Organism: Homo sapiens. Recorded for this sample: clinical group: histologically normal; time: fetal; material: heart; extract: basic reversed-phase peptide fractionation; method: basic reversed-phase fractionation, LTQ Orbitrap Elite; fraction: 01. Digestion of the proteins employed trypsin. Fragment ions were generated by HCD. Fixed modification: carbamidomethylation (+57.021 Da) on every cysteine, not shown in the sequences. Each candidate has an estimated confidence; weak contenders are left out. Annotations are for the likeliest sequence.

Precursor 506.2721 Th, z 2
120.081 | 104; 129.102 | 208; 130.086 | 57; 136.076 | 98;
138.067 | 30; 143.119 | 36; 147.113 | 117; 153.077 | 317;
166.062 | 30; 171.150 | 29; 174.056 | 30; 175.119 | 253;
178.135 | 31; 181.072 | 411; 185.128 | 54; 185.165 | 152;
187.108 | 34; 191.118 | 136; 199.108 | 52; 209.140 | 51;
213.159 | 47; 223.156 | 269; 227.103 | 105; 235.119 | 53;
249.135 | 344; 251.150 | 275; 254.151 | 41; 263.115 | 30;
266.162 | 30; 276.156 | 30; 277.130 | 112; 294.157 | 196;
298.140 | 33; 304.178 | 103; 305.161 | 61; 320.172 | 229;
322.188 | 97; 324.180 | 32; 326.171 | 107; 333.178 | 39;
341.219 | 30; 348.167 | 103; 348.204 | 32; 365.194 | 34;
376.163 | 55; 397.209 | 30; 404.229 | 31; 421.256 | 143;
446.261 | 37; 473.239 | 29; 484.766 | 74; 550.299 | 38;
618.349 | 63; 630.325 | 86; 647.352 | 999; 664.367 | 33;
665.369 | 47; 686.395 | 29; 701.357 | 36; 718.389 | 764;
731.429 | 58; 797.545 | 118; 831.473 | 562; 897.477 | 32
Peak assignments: 175.119 = y1 +R, 322.188 = y2 +F, 421.256 = y3 +V, 550.299 = y4 +E, 647.352 = y5 +P, 324.180 = y5^2, 718.389 = y6 +A, 831.473 = y7 +L, 181.072 = b1 +[Carbamyl]-H, 294.157 = b2 +L, 365.194 = b3 +A, 304.178 = y2-H2O, 305.161 = y2-NH3, 404.229 = y3-NH3, 630.325 = y5-NH3, 701.357 = y6-NH3, 153.077 = a1, 266.162 = a2, 185.128 = int. LA, 199.108 = int. PE-CO, 227.103 = int. PE, 298.140 = int. APE, 326.171 = int. PEV, 397.209 = int. APEV, 473.239 = int. PEVF, 120.081 = Imm-F
Sequence: [Carbamyl]-HLAPEVFR, 99%
Monoisotopic mass: 1010.5298 Da
From protein: Actin-binding LIM protein 1 (ABLIM1, O14639)
Residues: 743-750
Species: Homo sapiens
Measured neutral mass: 1010.530 Da
Order taken from the database: none